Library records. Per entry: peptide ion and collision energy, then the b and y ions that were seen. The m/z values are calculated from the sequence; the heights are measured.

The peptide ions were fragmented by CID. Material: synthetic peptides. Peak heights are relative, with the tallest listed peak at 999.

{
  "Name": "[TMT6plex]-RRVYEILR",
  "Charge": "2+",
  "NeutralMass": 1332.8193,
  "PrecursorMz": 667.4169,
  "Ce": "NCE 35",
  "peak_list": [[401.287,999,"y3"],[580.361,908,"b7++"],[933.547,818,"b5"],[1159.715,681,"b7"],[792.461,636,"y6"],[948.562,590,"y7"],[467.277,454,"b5++"],[523.819,409,"b6++"],[641.441,409,"b3"],[386.271,363,"b1"],[804.504,318,"b4"],[402.756,272,"b4++"],[542.372,227,"b2"],[693.393,227,"y5"],[474.785,182,"y7++"],[530.330,182,"y4"],[1046.631,91,"b6"],[288.203,45,"y2"],[396.734,45,"y6++"]]
}

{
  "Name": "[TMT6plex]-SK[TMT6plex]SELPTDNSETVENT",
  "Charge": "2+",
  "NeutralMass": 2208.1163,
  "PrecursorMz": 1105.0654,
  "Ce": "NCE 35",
  "peak_list": [[1045.536,999,"b15++"],[988.515,969,"b14++"],[1003.619,719,"b5"],[1316.746,609,"b8"],[874.459,589,"b12++"],[658.877,529,"b8++"],[823.935,500,"b11++"],[923.994,480,"b13++"],[890.535,400,"b4"],[1206.512,210,"y11"],[759.414,130,"b10++"],[715.898,100,"b9++"],[674.460,70,"b2"],[761.492,60,"b3"],[1201.719,60,"b7"],[1646.864,60,"b11"],[893.385,50,"y8"],[1430.789,50,"b9"],[1319.596,40,"y12"],[1517.821,40,"b10"],[462.219,30,"y4"],[1008.412,30,"y9"],[692.310,20,"y6"],[779.342,20,"y7"],[1747.911,20,"b12"],[1846.980,20,"b13"],[563.267,10,"y5"]]
}

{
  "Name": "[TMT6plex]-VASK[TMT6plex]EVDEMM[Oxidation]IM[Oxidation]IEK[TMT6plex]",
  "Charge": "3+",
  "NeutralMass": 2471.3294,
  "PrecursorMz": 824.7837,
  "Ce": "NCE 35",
  "peak_list": [[594.355,999,"b7++"],[797.915,999,"b10++"],[765.438,699,"y4"],[854.457,500,"b11++"],[658.877,400,"b8++"],[376.276,300,"y1"],[505.318,300,"y2"],[618.402,300,"y3"],[724.397,300,"b9++"],[927.974,300,"b12++"],[487.308,200,"b3"],[984.516,200,"b13++"],[536.842,100,"b6++"],[878.522,100,"y5"],[1049.038,100,"b14++"],[1072.677,100,"b6"],[1285.640,100,"y8"]]
}

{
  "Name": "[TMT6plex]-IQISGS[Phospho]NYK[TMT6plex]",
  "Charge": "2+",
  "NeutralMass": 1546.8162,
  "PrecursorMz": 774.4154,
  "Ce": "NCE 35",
  "peak_list": [[653.382,999,"y3"],[584.397,773,"b3"],[471.313,628,"b2"],[376.276,596,"y1"],[343.254,532,"b1"],[671.429,435,"b4"],[964.434,387,"y6"],[728.450,338,"b5"],[1172.555,258,"b8"],[1077.518,193,"y7"],[539.339,161,"y2"],[603.292,64,"y8++"],[877.402,48,"y5"],[895.449,48,"b6"],[820.380,32,"y4"],[410.694,16,"y4++"],[1009.492,16,"b7"]]
}

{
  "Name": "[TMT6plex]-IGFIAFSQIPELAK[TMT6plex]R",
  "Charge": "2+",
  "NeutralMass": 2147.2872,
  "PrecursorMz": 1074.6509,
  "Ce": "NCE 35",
  "peak_list": [[942.593,999,"y6"],[1206.708,638,"b9"],[731.465,500,"b5"],[1488.874,458,"y11"],[547.344,389,"b3"],[1417.836,361,"y10"],[1093.624,347,"b8"],[660.428,333,"b4"],[716.498,319,"y4"],[1270.768,319,"y9"],[903.527,305,"y14++"],[1055.677,305,"y7"],[878.534,264,"b6"],[801.482,222,"y12++"],[987.595,166,"b14++"],[1806.047,153,"y14"],[343.254,139,"b1"],[400.276,139,"b2"],[965.566,125,"b7"],[1432.804,125,"b11"],[709.422,83,"y10++"],[744.940,83,"y11++"],[1183.736,83,"y8"],[1601.958,83,"y12"],[1974.183,83,"b14"],[635.888,69,"y9++"],[528.342,55,"y7++"],[532.377,55,"y2"],[603.414,55,"y3"],[845.541,55,"y5"],[592.372,42,"y8++"],[1545.888,42,"b12"],[1749.026,42,"y13"],[875.017,28,"y13++"]]
}

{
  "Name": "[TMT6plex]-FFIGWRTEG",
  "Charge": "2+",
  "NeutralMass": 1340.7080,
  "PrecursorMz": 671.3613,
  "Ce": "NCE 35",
  "peak_list": [[633.845,999,"b8++"],[518.800,539,"b6++"],[965.484,450,"y8"],[524.307,340,"b2"],[637.391,320,"b3"],[694.413,290,"b4"],[705.331,270,"y6"],[377.239,260,"b1"],[818.416,230,"y7"],[569.324,190,"b7++"],[880.492,190,"b5"],[648.310,170,"y5"],[462.231,70,"y4"],[483.246,30,"y8++"],[306.130,20,"y3"],[409.711,20,"y7++"],[353.169,10,"y6++"]]
}

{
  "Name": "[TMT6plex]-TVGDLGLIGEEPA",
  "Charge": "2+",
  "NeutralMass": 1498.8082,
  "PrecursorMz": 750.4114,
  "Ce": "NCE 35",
  "peak_list": [[1313.715,999,"b11"],[998.608,619,"b8"],[885.524,310,"b7"],[615.298,220,"y6"],[1184.672,200,"b10"],[728.383,170,"y7"],[502.214,150,"y5"],[316.150,120,"y3"],[715.419,90,"b5"],[772.440,50,"b6"],[1055.630,50,"b9"],[430.286,40,"b2"],[602.335,40,"b4"],[785.404,40,"y8"],[898.488,20,"y9"],[1070.536,20,"y11"],[331.218,10,"b1"],[487.308,10,"b3"],[1013.515,10,"y10"],[1169.605,10,"y12"]]
}

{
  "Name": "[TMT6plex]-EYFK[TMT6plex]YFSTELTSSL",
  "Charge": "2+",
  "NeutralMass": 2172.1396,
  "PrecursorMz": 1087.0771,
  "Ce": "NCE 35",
  "peak_list": [[934.498,999,"b11++"],[827.432,959,"b9++"],[883.974,799,"b10++"],[978.014,490,"b12++"],[1021.530,270,"b13++"],[1026.602,200,"b4"],[1336.734,190,"b6"],[1189.666,160,"b5"],[762.911,120,"b8++"],[1423.766,120,"b7"],[826.443,110,"y12++"],[1653.856,110,"b9"],[1766.941,100,"b10"],[712.387,90,"b7++"],[522.276,70,"b2"],[669.345,70,"b3"],[837.420,60,"y8"],[984.488,60,"y9"],[1524.814,60,"b8"],[907.974,50,"y13++"],[1504.810,50,"y11"],[359.213,40,"b1"],[1651.878,40,"y12"],[1814.941,40,"y13"],[750.388,30,"y7"],[1147.552,30,"y10"],[649.340,20,"y6"],[752.908,20,"y11++"],[520.298,10,"y5"],[1867.988,10,"b11"]]
}